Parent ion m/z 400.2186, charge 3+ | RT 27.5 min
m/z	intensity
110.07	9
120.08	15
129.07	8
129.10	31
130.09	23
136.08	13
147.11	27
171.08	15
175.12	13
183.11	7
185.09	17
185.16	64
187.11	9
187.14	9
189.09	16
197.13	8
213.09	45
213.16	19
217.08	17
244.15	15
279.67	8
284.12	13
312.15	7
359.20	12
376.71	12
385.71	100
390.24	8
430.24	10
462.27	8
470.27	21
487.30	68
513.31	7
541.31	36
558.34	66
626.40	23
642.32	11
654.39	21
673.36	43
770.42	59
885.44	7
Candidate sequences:
#1 VLTDPDAPSRK (0.99)
Formula: C51H87N15O18 | Intensity explained: 78% | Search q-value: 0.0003 | Observed mass: 1197.634 Da | Peptide ends: one end was not made by the enzyme | Order taken from the database: V1-L2, S9-R10
Ion assignments: 147.11 [y1], 390.24 [y3], 487.30 [y4], 244.15 [y4++], 558.34 [y5], 279.67 [y5++], 673.36 [y6], 770.42 [y7], 385.71 [y7++], 885.44 [y8], 213.16 [b2], 129.10 [y1-H2O], 130.09 [y1-NH3], 470.27 [y4-NH3], 541.31 [y5-NH3], 376.71 [y7-H2O++], 185.16 [a2], 185.09 [int PS], 189.09 [int TD-CO], 213.09 [int DP], 217.08 [int TD], 284.12 [int PDA]

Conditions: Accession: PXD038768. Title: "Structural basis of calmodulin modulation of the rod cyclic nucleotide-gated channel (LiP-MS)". Organism: Bos taurus. Experimental condition: material: rod outer segment membranes. Protease used: trypsin. The peptide ions were fragmented by HCD; the mass spectrometer was Orbitrap Exploris 480.